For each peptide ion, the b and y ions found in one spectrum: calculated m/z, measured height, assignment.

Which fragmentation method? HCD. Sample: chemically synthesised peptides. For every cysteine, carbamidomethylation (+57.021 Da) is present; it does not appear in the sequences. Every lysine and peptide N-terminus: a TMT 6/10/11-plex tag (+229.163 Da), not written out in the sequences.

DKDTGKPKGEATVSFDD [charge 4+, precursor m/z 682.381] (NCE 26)
{134.045, 26} = y1+
{249.072, 78} = y2+
{345.197, 13} = b1+
{396.140, 16} = y3+
{409.245, 81} = b3++
{444.941, 17} = b6+++
{483.172, 11} = y4+
{582.241, 6} = y5+
{658.399, 24} = b10+++
{715.761, 35} = b12+++
{748.784, 63} = b13+++
{777.794, 100} = b14+++
{794.776, 16} = y16+++
{817.482, 9} = b3+
{826.817, 45} = b15+++
{865.160, 31} = b16+++
{955.517, 27} = y14++

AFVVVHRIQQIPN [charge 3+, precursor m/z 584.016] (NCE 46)
{133.061, 15} = y1+
{230.114, 100} = y2+
{301.207, 29} = b1+
{343.198, 1} = y3+
{441.774, 5} = b6++
{448.276, 45} = b2+
{519.824, 24} = b7++
{547.344, 49} = b3+
{576.366, 11} = b8++
{640.395, 23} = b9++
{646.413, 34} = b4+
{704.425, 9} = b10++
{745.481, 17} = b5+
{882.540, 4} = b6+

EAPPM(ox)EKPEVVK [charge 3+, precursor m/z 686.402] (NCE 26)
{359.213, 26} = b1+
{376.276, 14} = y1+
{430.250, 47} = b2+
{475.344, 9} = y2+
{527.303, 5} = b3+
{574.413, 13} = y3+
{579.387, 49} = y6++
{629.349, 100} = b7++
{643.908, 8} = y7++
{742.397, 19} = b9++
{765.952, 11} = y9++
{791.931, 14} = b10++
{800.508, 63} = y5+
{814.478, 74} = y10++
{841.465, 14} = b11++
{849.997, 34} = y11++
{900.433, 16} = b6+

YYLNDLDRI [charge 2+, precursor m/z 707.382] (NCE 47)
{132.102, 8} = y1+
{288.203, 72} = y2+
{393.234, 96} = b1+
{403.230, 100} = y3+
{516.314, 34} = y4+
{556.297, 98} = b2+
{669.381, 44} = b3+
{745.384, 10} = y6+
{783.424, 16} = b4+
{898.451, 43} = b5+
{1126.562, 9} = b7+

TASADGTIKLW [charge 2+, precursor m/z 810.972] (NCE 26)
{331.218, 17} = b1+
{402.255, 14} = b2+
{489.287, 12} = b3+
{560.324, 13} = b4+
{652.385, 65} = b9++
{675.351, 75} = b5+
{708.927, 100} = b10++
{732.373, 5} = b6+
{788.523, 7} = y4+
{833.420, 9} = b7+
{889.571, 2} = y5+
{946.592, 61} = y6+
{1061.619, 10} = y7+
{1132.656, 6} = y8+
{1219.688, 11} = y9+
{1290.725, 10} = y10+

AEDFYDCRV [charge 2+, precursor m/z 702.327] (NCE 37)
{274.187, 2} = y2+
{301.207, 10} = b1+
{430.250, 11} = b2+
{434.218, 100} = y3+
{545.277, 48} = b3+
{643.787, 4} = b8++
{692.345, 25} = b4+
{712.308, 2} = y5+
{855.409, 10} = b5+
{859.377, 22} = y6+
{970.436, 65} = b6+
{974.404, 3} = y7+
{1103.446, 5} = y8+
{1130.466, 3} = b7+

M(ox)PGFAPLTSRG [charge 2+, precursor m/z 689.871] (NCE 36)
{232.140, 4} = y2+
{319.172, 7} = y3+
{377.206, 61} = b1+
{420.220, 5} = y4+
{501.772, 4} = y10++
{531.280, 3} = b3+
{533.304, 3} = y5+
{630.357, 27} = y6+
{652.355, 3} = b10++
{678.348, 7} = b4+
{701.394, 12} = y7+
{749.385, 16} = b5+
{846.438, 2} = b6+
{848.462, 6} = y8+
{905.484, 7} = y9+
{959.522, 9} = b7+
{1002.537, 100} = y10+

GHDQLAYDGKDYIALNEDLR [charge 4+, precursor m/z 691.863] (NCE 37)
{175.119, 7} = y1+
{212.629, 8} = b2++
{270.142, 14} = b3++
{287.192, 2} = b1+
{288.203, 43} = y2+
{334.172, 100} = b4++
{390.714, 35} = b5++
{403.230, 3} = y3+
{424.251, 10} = b2+
{426.232, 16} = b6++
{532.273, 2} = y4+
{539.278, 29} = b3+
{553.623, 4} = b11+++
{565.277, 2} = b8++
{646.315, 10} = y5+
{667.336, 14} = b4+
{669.351, 2} = b14+++
{759.400, 8} = y6+
{772.417, 1} = b10++
{780.420, 6} = b5+
{818.449, 16} = y12++
{829.931, 5} = b11++
{830.437, 17} = y7+
{851.457, 4} = b6+
{875.962, 9} = y13++
{911.462, 2} = b12++
{943.521, 5} = y8+
{957.494, 11} = y14++
{968.004, 1} = b13++
{993.013, 10} = y15++
{1014.521, 1} = b7+
{1049.555, 3} = y16++
{1106.584, 3} = y9+